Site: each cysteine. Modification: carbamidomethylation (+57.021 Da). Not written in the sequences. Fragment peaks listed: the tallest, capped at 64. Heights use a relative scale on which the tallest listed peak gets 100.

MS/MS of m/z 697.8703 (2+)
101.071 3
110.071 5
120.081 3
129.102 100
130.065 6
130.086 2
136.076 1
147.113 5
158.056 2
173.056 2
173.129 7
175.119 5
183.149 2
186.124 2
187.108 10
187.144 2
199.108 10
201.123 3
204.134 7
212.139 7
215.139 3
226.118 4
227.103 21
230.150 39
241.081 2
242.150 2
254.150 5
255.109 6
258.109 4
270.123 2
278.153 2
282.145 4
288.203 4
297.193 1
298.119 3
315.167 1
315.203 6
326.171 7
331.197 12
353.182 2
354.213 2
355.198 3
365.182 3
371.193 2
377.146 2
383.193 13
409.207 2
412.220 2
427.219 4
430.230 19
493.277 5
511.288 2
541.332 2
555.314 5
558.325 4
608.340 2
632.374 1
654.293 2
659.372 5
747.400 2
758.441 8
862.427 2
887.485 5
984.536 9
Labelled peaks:
y_1 147.113
y_2 204.134
y_4 430.230
y_5 558.325
y_6 659.372
y_7 758.441
y_8 887.485
y_9 984.536
b_2 298.119
y_1-H2O 129.102
y_1-NH3 130.086
y_2-H2O 186.124
y_2-NH3 187.108
y_3-H2O 315.167
y_4-H2O 412.220
a_2 270.123
imm. Q 101.071
Match: [Gln->pyro-Glu]-QWLPEVTKPEGK
Certainty: 0.99
Explained intensity: 44% | Bonds covered: 9 of 11 | From protein: Histone-binding protein RBBP7 (RBBP7, Q16576) | Neutral mass: 1393.726 Da | Order not fixed by the main ion series: Q1-W2, P9-E10

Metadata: Organism: Homo sapiens. Recorded for this sample: clinical group: histologically normal; time: adult; material: monocytes; extract: basic reversed-phase peptide fractionation; method: basic reversed-phase fractionation, LTQ Orbitrap Velos; fraction: 12. MS2 fragmentation method: HCD.